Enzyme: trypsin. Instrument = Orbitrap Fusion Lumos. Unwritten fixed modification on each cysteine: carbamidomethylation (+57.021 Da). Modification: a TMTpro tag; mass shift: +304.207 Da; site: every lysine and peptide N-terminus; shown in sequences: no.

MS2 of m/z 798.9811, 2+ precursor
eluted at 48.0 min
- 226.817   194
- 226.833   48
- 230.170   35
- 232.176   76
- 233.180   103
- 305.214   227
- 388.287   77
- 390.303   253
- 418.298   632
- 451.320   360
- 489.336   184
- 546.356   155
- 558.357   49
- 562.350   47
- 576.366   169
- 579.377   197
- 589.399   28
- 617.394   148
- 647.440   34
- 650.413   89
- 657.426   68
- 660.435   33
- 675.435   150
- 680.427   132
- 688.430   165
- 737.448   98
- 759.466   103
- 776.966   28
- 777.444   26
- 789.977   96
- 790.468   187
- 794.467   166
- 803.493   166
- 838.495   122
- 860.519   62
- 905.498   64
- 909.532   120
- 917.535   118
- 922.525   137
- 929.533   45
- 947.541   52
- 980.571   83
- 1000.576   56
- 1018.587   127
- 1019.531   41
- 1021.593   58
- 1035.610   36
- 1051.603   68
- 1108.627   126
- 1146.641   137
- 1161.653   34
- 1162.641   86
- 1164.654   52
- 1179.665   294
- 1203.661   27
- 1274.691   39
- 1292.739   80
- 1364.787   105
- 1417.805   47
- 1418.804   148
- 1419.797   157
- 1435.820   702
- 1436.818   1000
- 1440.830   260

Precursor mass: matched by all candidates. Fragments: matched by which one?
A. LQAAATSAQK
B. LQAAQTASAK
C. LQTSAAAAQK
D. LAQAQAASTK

Option: A; peptide: LQAAATSAQK. Matching b and y ions: 18 for A, 12 for B, 10 for C and 10 for D.

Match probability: 99%
Fragment ions: {"y1": 451.320, "y2": 579.377, "y3": 650.413, "y4": 737.448, "y5": 838.495, "y6": 909.532, "y7": 980.571, "y8": 1051.603, "y9": 1179.665, "b1": 418.298, "b2": 546.356, "b3": 617.394, "b4": 688.430, "b5": 759.466, "b6": 860.519, "b7": 947.541, "b8": 1018.587, "b9": 1146.641, "y2-NH3": 562.350, "y9-H2O": 1161.653, "y9-NH3": 1162.641, "b7-H2O": 929.533, "b8-H2O": 1000.576, "a1": 390.303, "a3": 589.399, "a4": 660.435, "prec-H2O++": 789.977, "prec-NH3++": 790.468, "intact tag": 305.214}
Likely also present: IASVQNTQK (2+, m/z 798.98): b2 489.336, b3 576.366, b4 675.435, y3 680.427, y4 794.467, b5 803.493, b6 917.535, y5 922.525, y6 1021.593, y7 1108.627